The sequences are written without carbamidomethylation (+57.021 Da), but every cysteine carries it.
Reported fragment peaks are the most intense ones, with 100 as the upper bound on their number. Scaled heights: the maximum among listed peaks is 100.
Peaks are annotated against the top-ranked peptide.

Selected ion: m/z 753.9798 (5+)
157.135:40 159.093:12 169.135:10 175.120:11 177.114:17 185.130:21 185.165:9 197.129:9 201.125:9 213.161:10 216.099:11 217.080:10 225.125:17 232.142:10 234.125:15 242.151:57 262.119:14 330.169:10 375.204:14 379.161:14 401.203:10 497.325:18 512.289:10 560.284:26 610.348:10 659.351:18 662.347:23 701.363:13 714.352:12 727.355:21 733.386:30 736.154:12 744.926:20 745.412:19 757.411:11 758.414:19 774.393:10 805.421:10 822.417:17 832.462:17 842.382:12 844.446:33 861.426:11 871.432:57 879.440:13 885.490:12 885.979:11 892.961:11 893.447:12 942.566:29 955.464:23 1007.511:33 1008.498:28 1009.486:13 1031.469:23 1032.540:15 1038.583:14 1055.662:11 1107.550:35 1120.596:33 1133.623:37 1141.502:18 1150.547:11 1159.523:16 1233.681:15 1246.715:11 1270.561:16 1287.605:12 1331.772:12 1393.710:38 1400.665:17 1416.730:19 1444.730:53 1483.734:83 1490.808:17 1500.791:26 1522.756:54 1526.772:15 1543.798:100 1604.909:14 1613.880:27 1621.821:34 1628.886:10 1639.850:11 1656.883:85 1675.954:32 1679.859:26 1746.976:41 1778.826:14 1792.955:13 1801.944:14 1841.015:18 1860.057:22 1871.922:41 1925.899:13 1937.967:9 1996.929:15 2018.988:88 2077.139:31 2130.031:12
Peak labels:
* 1543.798 = b13
* 1656.883 = b14
* 871.432 = y7
* 1444.730 = b12
* 1031.469 = y8
* 1416.730 = a12
* 1141.502 = y9-H2O
* 1841.015 = b16
* 1400.665 = y11
* 1159.523 = y9
* 1270.561 = y10-NH3
* 1996.929 = y16
* 1526.772 = b13-NH3
* 1778.826 = y14
* 379.161 = int SQY
* 1925.899 = y15
* 885.490 = b15(2+)
* 714.352 = b12-NH3(2+)
* 1639.850 = b14-NH3
* 1628.886 = a14
* 774.393 = y6
* 512.289 = y4
Top hit: FK[Carbamyl]DLGEEHFKGLVLIAFSQYLQQCPFDEHVK, 0.30

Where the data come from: The sample derives from Homo sapiens. The digesting enzyme was trypsin. Acquisition instrument: Orbitrap Exploris 480. Peaks come from MaxQuant's processed lists, in which most multiply charged fragments are given as 1+.